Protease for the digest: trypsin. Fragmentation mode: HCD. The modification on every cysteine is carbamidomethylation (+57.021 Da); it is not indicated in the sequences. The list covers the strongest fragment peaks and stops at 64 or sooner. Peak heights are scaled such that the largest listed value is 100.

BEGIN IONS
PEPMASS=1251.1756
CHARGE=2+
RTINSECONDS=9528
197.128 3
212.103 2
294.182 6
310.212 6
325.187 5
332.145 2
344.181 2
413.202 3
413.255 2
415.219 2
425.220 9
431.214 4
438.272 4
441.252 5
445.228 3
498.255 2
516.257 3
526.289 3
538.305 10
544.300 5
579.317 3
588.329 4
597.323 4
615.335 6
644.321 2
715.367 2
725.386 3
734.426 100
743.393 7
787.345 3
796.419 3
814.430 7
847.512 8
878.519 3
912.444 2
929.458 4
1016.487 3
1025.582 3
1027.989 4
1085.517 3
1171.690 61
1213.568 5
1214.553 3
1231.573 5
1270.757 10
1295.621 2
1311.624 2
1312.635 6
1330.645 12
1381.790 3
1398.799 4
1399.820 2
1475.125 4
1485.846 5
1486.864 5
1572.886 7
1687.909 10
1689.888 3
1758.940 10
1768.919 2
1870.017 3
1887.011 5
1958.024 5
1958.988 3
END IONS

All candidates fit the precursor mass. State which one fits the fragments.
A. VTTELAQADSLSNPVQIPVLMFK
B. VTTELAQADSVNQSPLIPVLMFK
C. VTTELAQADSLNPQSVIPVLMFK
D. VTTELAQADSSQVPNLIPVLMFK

D. Matched b and y ion counts: 20 for A, 18 for B, 18 for C and 22 for D.

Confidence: 99%
Annotated peaks:
- 197.128: internal VP
- 212.103: internal PN
- 294.182: y2
- 310.212: internal IPV
- 325.187: internal QVP
- 332.145: internal TTE
- 344.181: internal TEL
- 413.202: b4-H2O
- 415.219: internal TELA
- 425.220: y3
- 431.214: b4
- 438.272: internal PNLI
- 441.252: internal PVLM
- 445.228: internal TTEL
- 526.289: b5-H2O
- 538.305: y4
- 544.300: b5
- 597.323: b6-H2O
- 615.335: b6
- 725.386: b7-H2O
- 734.426: y6
- 743.393: b7
- 796.419: b8-H2O
- 814.430: b8
- 847.512: y7
- 929.458: b9
- 1016.487: b10
- 1085.517: b11-H2O
- 1171.690: y10
- 1213.568: b12-H2O
- 1214.553: b12-NH3
- 1231.573: b12
- 1270.757: y11
- 1312.635: b13-H2O
- 1330.645: b13
- 1381.790: y12-NH3
- 1485.846: y13
- 1572.886: y14
- 1687.909: y15
- 1758.940: y16
- 1887.011: y17
- 1958.024: y18